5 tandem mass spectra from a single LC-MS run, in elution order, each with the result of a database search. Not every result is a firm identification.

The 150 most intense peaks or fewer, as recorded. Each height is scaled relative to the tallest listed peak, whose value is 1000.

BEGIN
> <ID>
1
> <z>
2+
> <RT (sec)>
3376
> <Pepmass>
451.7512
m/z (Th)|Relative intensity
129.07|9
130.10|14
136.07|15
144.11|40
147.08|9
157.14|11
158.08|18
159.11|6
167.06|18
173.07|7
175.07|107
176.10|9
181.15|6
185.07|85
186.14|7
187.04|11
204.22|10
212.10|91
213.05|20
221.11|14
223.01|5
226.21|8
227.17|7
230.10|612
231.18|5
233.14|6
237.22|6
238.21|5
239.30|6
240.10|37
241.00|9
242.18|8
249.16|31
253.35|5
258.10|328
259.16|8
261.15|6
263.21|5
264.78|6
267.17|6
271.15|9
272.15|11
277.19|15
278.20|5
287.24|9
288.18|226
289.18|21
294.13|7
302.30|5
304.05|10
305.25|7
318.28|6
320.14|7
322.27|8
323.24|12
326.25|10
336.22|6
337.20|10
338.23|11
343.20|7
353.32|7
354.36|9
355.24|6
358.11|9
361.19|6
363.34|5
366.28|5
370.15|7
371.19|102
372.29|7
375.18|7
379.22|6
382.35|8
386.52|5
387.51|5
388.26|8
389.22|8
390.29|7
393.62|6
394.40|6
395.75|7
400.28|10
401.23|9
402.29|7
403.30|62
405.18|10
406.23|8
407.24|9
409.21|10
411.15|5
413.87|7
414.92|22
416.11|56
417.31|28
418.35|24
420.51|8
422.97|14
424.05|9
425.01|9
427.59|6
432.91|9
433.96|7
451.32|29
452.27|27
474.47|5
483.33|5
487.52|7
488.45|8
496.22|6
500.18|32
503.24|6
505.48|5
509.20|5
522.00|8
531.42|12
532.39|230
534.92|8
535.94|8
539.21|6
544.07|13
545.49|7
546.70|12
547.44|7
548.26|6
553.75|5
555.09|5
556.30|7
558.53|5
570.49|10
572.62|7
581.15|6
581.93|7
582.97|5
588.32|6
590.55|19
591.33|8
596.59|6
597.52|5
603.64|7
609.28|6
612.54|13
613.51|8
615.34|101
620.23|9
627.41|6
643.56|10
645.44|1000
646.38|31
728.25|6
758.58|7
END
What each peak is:
175.07  y1
288.18  y2
403.30  y3
532.39  y4
645.44  y5
258.10  b2
371.19  b3
500.18  b4
615.34  b5
240.10  b2-H2O
230.10  a2
372.29  b3 iso1
646.38  y5 iso1
Leading candidate: (cam)-SILEDLR (leaning)

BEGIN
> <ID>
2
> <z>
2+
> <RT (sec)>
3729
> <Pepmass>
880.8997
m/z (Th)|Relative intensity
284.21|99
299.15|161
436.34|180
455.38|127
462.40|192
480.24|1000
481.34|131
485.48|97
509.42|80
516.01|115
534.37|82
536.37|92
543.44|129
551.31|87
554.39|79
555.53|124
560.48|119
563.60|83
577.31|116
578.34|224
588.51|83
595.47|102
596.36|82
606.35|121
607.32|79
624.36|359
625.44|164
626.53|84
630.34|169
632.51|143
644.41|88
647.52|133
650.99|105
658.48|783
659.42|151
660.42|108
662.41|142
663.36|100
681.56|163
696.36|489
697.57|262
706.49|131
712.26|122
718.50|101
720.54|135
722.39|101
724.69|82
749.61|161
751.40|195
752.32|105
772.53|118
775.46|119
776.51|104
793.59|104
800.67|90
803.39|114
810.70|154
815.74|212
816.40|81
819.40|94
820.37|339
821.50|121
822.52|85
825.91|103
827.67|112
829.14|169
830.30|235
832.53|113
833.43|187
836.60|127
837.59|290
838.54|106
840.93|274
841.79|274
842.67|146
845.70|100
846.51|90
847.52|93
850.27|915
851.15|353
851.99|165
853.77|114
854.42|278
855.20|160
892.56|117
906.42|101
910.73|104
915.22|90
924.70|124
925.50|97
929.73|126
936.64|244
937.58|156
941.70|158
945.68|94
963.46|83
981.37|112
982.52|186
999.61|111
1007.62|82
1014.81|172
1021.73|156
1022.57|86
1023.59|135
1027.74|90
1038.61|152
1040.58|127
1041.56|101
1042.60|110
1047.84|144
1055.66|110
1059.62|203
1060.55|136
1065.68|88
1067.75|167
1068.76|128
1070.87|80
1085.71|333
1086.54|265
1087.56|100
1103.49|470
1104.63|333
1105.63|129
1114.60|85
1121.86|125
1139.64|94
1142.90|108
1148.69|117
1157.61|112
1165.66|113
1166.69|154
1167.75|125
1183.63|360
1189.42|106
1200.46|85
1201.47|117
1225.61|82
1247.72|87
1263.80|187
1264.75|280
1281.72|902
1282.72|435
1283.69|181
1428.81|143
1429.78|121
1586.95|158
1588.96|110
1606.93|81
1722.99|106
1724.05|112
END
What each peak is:
480.24  y4
595.47  y5
837.59  y7
936.64  y8
1103.49  y9
543.44  b5
658.48  b6
1038.61  b9
1166.69  b10
1281.72  b11
1428.81  b12
1586.95  b14
1148.69  b10-H2O
481.34  y4 iso1
659.42  b6 iso1
838.54  y7 iso1
937.58  y8 iso1
1104.63  y9 iso1
1167.75  b10 iso1
1282.72  b11 iso1
1429.78  b12 iso1
Leading candidate: MKGLIDEVNQDFTGR, carrying a calcium ion in place of two protons (+37.947 Da) at an undetermined site (fairly confident)

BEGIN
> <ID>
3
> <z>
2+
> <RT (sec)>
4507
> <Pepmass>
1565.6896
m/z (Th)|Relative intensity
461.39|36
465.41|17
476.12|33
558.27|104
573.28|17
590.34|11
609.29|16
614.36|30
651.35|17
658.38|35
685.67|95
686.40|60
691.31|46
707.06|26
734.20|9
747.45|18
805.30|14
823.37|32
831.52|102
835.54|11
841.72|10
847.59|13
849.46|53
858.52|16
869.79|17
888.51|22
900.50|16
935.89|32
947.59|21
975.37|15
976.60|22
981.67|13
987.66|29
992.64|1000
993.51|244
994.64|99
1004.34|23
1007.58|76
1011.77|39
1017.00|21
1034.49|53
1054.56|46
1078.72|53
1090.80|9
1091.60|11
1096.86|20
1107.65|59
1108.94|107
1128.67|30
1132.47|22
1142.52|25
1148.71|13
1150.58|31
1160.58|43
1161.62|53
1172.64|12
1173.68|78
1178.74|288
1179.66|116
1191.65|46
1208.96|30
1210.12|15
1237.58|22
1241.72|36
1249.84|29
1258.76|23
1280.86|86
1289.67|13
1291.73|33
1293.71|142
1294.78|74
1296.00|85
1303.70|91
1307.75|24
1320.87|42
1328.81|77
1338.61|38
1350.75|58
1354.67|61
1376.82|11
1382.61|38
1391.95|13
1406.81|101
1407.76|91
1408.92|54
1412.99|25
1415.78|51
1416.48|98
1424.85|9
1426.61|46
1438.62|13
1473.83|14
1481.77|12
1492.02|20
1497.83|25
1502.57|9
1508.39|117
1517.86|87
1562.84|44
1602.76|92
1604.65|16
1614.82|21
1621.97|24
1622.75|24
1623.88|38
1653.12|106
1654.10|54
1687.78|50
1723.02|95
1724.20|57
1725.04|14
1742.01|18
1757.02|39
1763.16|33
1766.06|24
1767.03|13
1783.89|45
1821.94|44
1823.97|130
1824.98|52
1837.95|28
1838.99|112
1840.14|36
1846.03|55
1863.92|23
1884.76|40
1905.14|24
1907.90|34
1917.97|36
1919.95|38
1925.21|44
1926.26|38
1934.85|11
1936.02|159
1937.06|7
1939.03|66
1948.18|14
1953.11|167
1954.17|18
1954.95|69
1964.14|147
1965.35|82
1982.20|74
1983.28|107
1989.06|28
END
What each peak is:
685.67  y5
992.64  y8
1107.65  y9
1178.74  y10
1293.71  y11
1406.81  y12
1621.97  y14
1723.02  y15
1823.97  y16
1982.20  y18
1415.78  y25++
1508.39  y27++
614.36  b6
1307.75  b12
1837.95  b17
1953.11  b18
831.52  y6-NH3
1161.62  y10-NH3
1517.86  y13-NH3
1964.14  y18-H2O
1936.02  b18-NH3
993.51  y8 iso1
1179.66  y10 iso1
1294.78  y11 iso1
1407.76  y12 iso1
1724.20  y15 iso1
1824.98  y16 iso1
1937.06  b18-NH3 iso1
1954.17  b18 iso1
1983.28  y18 iso1
Leading candidate: N(deam)GQPESEDKYGTTTSQLDADGSYFLYSR (fairly confident)
Error: -1.3 ppm

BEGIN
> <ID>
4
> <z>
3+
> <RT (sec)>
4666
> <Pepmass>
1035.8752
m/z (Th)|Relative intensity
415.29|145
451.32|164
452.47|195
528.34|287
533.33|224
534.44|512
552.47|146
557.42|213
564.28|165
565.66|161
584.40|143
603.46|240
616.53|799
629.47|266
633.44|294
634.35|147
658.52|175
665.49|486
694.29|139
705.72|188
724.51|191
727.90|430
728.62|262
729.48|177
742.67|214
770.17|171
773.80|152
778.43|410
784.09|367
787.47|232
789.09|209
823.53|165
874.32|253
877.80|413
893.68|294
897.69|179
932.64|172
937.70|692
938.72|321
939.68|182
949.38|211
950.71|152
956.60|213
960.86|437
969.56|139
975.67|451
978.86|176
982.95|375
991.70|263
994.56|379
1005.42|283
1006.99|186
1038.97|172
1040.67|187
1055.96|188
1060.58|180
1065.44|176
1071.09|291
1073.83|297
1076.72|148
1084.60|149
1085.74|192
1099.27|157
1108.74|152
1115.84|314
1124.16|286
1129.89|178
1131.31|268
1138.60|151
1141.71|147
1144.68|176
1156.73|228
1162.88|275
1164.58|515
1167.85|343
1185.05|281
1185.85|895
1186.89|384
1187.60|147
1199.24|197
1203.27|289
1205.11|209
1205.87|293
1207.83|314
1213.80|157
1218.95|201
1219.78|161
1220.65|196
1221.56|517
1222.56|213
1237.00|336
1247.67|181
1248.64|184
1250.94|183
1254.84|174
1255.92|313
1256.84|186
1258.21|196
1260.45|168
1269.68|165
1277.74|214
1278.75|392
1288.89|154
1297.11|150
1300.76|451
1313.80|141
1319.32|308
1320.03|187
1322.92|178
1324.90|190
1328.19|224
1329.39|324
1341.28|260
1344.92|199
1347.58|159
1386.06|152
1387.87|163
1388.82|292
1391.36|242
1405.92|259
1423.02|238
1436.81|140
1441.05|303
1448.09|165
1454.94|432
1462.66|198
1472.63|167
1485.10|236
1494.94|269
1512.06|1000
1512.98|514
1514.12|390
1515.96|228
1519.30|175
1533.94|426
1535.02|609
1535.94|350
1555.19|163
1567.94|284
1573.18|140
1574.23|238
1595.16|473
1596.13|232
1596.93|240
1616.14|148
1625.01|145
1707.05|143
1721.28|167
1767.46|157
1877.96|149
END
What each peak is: no assignments
Leading candidate: not identified

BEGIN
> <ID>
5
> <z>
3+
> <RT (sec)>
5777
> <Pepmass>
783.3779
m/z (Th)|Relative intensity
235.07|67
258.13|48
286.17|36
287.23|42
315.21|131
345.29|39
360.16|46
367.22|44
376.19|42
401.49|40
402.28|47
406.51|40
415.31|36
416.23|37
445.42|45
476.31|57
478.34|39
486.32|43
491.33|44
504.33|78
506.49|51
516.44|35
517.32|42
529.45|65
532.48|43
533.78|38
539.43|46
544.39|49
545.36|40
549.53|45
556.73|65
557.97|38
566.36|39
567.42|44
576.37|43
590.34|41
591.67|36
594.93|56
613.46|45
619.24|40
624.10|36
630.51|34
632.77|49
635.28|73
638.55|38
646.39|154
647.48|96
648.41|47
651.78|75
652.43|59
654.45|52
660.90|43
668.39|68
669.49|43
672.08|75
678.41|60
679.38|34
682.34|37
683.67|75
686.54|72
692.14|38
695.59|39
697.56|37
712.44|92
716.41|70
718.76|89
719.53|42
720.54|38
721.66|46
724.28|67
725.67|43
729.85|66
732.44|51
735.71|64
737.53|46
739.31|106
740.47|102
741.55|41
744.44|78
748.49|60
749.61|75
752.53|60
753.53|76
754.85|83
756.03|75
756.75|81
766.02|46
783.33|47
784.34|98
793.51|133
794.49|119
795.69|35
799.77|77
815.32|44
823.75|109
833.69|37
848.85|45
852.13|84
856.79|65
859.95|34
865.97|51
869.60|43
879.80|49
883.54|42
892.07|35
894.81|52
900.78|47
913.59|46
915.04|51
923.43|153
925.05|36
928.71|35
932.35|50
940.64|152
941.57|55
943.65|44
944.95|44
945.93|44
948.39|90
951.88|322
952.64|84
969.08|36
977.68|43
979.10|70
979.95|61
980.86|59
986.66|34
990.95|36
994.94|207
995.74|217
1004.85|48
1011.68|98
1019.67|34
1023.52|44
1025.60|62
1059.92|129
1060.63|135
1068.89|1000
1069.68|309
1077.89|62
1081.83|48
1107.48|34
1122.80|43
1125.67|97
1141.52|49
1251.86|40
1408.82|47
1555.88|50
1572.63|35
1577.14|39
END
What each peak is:
445.42  y4
532.48  y5
646.39  y6
793.51  y7
940.64  y8
1011.68  y9
754.85  y13++
951.88  y17++
994.94  y18++
1068.89  y19++
504.33  b5
1408.82  b13
1555.88  b14
852.13  b15++
1059.92  y19-H2O++ or y19-NH3++
941.57  y8 iso1
Leading candidate: VIFSGSLDFFSDAFFNSAVQK with a sodium ion in place of a proton (+21.982 Da); the site is not settled (fairly confident)

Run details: Sample species: Ovis aries. The digestion used trypsin. Instrument | LTQ Orbitrap Velos. Expect fragment mass errors of up to 0.5 m/z.